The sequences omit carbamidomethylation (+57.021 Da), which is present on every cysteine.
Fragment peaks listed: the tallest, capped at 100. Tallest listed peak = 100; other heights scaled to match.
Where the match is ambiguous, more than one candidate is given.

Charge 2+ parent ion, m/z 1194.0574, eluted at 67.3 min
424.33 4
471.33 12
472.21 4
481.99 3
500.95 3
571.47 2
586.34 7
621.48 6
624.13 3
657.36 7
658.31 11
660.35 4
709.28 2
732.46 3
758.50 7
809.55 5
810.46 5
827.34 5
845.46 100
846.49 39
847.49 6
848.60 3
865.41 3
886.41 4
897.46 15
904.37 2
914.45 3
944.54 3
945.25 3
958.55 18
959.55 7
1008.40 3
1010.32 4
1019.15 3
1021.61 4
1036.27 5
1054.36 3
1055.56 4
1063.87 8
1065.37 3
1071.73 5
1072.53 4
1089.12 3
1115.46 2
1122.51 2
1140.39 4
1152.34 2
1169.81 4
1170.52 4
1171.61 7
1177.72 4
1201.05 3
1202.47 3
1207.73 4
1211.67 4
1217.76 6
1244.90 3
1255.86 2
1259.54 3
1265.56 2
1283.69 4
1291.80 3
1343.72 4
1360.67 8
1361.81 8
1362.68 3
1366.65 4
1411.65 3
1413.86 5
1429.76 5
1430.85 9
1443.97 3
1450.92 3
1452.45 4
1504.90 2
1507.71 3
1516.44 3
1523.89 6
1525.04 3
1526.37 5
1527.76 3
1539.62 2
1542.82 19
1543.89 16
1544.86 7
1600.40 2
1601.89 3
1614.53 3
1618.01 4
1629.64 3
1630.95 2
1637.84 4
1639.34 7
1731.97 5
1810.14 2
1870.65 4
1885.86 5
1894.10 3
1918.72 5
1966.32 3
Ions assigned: {"471.33": "y4", "586.34": "y5 +D", "657.36": "y6 +A", "758.50": "y7 +T", "845.46": "y8 +S", "958.55": "y9 +I", "1360.67": "y12 +CEL", "1637.84": "y14 +NY", "1429.76": "b11", "1542.82": "b12 +I", "1343.72": "y12-NH3", "732.46": "b6-H2O", "1170.52": "b9-NH3", "1411.65": "b11-H2O", "472.21": "y4 iso1", "846.49": "y8 iso1", "959.55": "y9 iso1", "1361.81": "y12 iso1", "1543.89": "b12 iso1"}
Suggested sequence: LFLECSNYCELISTADQAPR
Confidence in the match: confident, 99%
Modifications: only the fixed ones
Elemental formula: C102H159N27O35S2
Bonds covered: 8 of 19
Stretches of unproven order: L1-S6, N7-Y8, C9-L11, Q17-R20

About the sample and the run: Taxonomy: Cutibacterium granulosum DSM 20700. Proteins were digested with trypsin. Which instrument and fragmentation? Orbitrap Fusion Lumos and CID. Fragment tolerance: 0.5 m/z.